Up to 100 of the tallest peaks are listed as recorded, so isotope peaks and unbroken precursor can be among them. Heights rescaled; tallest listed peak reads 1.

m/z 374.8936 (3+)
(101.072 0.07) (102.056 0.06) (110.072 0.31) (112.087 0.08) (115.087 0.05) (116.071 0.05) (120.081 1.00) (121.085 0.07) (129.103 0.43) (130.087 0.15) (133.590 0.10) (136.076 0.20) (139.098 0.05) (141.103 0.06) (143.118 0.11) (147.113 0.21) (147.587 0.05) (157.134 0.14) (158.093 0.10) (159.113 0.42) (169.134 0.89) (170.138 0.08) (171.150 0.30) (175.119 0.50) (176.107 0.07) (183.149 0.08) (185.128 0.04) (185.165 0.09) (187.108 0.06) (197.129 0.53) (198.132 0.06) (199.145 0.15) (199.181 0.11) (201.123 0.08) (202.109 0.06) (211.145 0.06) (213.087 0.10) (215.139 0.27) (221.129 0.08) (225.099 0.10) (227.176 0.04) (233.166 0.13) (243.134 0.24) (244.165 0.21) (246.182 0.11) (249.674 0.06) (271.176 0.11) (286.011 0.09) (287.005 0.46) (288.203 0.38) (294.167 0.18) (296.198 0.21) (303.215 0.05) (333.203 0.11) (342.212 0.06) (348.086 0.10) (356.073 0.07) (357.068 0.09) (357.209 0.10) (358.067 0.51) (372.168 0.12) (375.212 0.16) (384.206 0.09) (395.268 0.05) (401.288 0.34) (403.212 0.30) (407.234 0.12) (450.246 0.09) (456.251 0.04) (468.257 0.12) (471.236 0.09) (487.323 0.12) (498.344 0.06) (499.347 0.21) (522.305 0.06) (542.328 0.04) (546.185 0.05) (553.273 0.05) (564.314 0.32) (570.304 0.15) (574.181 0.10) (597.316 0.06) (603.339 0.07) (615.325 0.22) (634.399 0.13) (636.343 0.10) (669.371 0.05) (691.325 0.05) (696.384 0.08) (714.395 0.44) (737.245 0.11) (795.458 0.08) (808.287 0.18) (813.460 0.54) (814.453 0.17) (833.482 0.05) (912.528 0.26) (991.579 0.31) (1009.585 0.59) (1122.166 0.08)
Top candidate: IPVVVFHSPK
Confidence: very strong
Monoisotopic mass: 1121.6597 Da
Bond coverage: 8 of 9
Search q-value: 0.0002
Source protein: Chaperone protein DNAJ, putative (Tb07.29K4.130, Q57VU5)
Residues: 537-546
Protein's organism: Trypanosoma brucei
Fragment ions: [(110.07, "H immonium"), (120.08, "F immonium"), (121.09, "F immonium 13C"), (129.10, "y1-H2O"), (130.09, "y1-NH3"), (147.11, "y1"), (183.15, "a2"), (211.15, "b2"), (244.17, "y2"), (296.20, "int. PVV"), (372.17, "int. FHS"), (384.21, "int. VFH"), (395.27, "int. PVVV"), (407.23, "y7++"), (450.25, "y4-H2O"), (468.26, "y4"), (471.24, "int. VFHS"), (597.32, "y5-H2O"), (615.33, "y5"), (696.38, "y6-H2O"), (714.40, "y6"), (795.46, "y7-H2O"), (813.46, "y7"), (912.53, "y8"), (991.58, "y9-H2O"), (1009.59, "y9")]

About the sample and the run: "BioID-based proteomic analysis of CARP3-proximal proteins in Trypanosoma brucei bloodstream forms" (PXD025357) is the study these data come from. The sample was obtained from Trypanosoma brucei. The sample: material: cells; time: bloodstream form. Digestion protease: trypsin. What were the spectra measured on? Q Exactive. Multiply charged fragments may be listed at their singly charged m/z, since the data were charge-deconvoluted.